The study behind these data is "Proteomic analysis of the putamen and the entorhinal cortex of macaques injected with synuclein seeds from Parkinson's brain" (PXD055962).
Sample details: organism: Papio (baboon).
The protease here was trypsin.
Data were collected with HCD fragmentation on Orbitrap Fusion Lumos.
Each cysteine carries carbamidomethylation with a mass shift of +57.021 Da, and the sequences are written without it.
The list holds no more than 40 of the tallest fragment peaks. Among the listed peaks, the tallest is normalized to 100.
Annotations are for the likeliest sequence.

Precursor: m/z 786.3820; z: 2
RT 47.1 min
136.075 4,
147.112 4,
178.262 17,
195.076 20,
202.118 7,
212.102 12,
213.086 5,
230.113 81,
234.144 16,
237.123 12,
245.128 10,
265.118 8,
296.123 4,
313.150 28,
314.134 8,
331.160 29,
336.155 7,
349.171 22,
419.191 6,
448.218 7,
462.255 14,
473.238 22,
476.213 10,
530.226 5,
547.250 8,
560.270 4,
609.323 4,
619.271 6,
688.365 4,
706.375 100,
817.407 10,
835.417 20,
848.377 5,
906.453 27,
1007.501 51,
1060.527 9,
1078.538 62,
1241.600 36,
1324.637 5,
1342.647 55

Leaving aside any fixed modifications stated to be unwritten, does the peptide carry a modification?
No modifications to list.

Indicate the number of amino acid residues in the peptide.
14 residues in total.

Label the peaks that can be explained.
147.112 (y1), 234.144 (y2), 349.171 (y3), 462.255 (y4), 609.323 (y5), 706.375 (y6), 835.417 (y7), 906.453 (y8), 1007.501 (y9), 1078.538 (y10), 1241.600 (y11), 1342.647 (y12), 230.113 (b2), 331.160 (b3), 688.365 (y6-H2O), 817.407 (y7-H2O), 1060.527 (y10-H2O), 1324.637 (y12-H2O), 212.102 (b2-H2O), 213.086 (b2-NH3), 313.150 (b3-H2O), 314.134 (b3-NH3), 476.213 (b4-H2O), 547.250 (b5-H2O), 848.377 (b8-H2O), 202.118 (a2), 237.123 (TY-CO internal), 245.128 (PF internal), 265.118 (TY internal), 336.155 (TYA internal), 473.238 (PFID internal), 560.270 (PFIDS internal), 136.075 (imm. Y)

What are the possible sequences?
TQTYATAEPFIDSK
Assignment confidence: confident

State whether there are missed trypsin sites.
None.